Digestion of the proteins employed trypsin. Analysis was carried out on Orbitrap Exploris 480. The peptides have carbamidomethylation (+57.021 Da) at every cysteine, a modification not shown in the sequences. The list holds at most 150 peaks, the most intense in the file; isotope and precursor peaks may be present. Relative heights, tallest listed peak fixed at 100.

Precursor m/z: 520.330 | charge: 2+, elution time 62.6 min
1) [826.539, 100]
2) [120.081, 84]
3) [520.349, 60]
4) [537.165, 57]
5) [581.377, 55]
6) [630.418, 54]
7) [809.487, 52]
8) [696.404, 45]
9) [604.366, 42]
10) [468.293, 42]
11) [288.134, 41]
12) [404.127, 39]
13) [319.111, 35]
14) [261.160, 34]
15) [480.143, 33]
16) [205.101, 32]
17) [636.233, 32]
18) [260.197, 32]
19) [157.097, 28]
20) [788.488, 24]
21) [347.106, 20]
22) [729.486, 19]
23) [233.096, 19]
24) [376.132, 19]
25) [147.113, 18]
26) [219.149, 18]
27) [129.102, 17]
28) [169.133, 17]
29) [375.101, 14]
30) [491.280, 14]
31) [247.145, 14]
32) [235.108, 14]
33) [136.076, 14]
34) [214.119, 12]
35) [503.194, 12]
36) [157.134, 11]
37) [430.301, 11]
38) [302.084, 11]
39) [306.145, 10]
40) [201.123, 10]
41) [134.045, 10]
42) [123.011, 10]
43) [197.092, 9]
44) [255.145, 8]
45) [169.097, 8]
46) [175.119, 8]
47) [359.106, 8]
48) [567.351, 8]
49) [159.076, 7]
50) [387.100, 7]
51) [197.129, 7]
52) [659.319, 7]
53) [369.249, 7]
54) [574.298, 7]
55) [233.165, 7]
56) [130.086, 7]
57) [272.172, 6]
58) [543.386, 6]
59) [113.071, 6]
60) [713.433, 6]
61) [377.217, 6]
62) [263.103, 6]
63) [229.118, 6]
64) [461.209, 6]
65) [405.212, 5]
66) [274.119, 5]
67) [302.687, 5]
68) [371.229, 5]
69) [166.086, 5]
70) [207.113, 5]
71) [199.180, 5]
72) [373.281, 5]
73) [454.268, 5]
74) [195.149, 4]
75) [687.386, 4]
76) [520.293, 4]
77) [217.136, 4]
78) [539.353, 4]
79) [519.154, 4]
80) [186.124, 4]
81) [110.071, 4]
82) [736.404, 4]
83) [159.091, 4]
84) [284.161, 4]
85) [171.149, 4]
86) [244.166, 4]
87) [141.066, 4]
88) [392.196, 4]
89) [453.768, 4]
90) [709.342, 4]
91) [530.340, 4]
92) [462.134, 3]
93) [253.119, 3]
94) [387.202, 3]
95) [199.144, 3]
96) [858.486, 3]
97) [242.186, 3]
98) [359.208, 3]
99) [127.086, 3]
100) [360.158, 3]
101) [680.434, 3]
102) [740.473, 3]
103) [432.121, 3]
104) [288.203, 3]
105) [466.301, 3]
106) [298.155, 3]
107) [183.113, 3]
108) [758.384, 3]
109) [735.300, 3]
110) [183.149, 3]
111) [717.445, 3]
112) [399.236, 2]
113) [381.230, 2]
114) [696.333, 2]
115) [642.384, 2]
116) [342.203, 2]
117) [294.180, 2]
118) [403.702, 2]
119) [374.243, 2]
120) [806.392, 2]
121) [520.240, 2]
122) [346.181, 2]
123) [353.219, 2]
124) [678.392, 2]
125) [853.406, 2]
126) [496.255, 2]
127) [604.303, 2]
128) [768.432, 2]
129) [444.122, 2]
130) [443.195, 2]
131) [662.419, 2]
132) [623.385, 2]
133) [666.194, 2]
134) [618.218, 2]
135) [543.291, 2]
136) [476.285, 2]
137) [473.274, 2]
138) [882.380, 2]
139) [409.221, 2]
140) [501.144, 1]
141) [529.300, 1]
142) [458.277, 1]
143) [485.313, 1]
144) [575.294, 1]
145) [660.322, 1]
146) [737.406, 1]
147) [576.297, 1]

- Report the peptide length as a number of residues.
  Its length is 10 residues.

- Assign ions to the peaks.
  129.102  y1-H2O
130.086  y1-NH3
147.113  y1
186.124  a2
197.092  b2-NH3
214.119  b2
242.186  y2-H2O
260.197  y2
373.281  y3
430.301  y4
543.386  y5
630.418  y6
729.486  y7
826.539  y8

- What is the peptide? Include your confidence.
  VNPVSLGLLK
ID confidence: 0.99

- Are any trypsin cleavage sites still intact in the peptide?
  No missed cleavages.

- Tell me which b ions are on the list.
  b2.

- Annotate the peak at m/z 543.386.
  The annotation at m/z 543.386 is y5, which stands for the last 5 residues (LGLLK), charge 1+.

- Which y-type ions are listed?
  y1, y2, y3, y4, y5, y6, y7 and y8.